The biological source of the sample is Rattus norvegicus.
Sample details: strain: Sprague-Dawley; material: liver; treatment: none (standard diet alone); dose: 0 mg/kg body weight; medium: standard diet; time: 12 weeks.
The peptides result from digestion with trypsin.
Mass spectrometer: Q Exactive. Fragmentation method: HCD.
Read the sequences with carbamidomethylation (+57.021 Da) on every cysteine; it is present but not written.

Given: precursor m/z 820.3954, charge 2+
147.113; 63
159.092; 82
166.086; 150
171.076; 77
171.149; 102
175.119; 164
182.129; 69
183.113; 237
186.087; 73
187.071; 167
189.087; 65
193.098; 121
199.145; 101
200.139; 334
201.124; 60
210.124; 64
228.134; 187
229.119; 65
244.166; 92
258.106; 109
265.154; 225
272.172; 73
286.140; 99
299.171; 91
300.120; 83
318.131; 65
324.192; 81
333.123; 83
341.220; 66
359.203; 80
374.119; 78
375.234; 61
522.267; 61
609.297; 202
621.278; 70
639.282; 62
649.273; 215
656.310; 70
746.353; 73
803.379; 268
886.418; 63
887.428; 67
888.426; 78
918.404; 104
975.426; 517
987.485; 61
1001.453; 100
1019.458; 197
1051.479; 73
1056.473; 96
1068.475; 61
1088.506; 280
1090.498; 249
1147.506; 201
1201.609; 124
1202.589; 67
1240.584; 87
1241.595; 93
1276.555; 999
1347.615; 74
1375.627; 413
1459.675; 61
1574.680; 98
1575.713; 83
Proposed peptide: GYSFGHPSSVAGEVVF (confidence 0.90)
Formula: C76H106N18O23
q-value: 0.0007
Source protein: Carbamoyl-phosphate synthase [ammonia], mitochondrial (Cps1, P07756)
Measured neutral mass: 1638.776 Da
Specificity: one end was not made by the enzyme
Fragment matches:
- 166.086: y1
- 265.154: y2
- 649.273: b6
- 1019.458: b10
- 1090.498: b11
- 1147.506: b12
- 1276.555: b13
- 1375.627: b14
- 1001.453: b10-H2O
- 193.098: a2
- 621.278: a6
- 228.134: int. VAG
- 258.106: int. AGE
- 286.140: int. GEV